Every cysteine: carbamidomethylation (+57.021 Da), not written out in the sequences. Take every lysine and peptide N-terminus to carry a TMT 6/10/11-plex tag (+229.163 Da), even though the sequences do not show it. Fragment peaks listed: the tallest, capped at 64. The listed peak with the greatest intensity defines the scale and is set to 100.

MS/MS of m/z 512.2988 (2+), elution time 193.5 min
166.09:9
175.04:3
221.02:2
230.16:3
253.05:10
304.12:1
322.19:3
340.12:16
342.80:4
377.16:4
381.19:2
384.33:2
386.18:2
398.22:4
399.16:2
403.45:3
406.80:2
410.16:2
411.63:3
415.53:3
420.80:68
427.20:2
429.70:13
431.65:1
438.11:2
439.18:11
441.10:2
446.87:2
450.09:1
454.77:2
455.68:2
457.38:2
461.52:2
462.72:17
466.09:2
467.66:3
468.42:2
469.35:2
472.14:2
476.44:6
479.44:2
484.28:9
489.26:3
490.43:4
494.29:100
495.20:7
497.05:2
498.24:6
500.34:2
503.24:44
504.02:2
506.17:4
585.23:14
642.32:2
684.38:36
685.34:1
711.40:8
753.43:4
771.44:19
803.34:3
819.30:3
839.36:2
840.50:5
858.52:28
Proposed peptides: {"EIIVSSF": "98%"}
Monoisotopic mass: 1022.5851 Da
Mass error: -2.0 ppm
Explained intensity: 38%
Cleavages seen: 4 of 6
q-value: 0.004
From protein: Zinc finger protein ZPR1 (Zpr1, A6J476)
Taxon: Rattus norvegicus
Observed mass: 1022.583 Da
Peptide ends: one end was not made by the enzyme
Ions assigned:
503.24  precursor-18^2+
684.38  b4
858.52  b6
771.44  b5
340.12  y3
585.23  b3
439.18  y4
253.05  y2
166.09  y1
840.50  b6-18
753.43  b5-18
322.19  y3-18
685.34  b4 iso1

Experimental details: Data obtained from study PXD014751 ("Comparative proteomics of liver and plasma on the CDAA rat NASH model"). The origin of the sample is Rattus norvegicus. Sample details: strain: Han Wistar (RjHan:WI); time: 12 weeks on diet; diet: CDAA and CSAA animals mixed in one TMT plex. Digestion of the proteins employed trypsin. Recorded with CID fragmentation (instrument: Orbitrap Fusion Lumos). The fragment scans are low resolution (about ±0.5 m/z).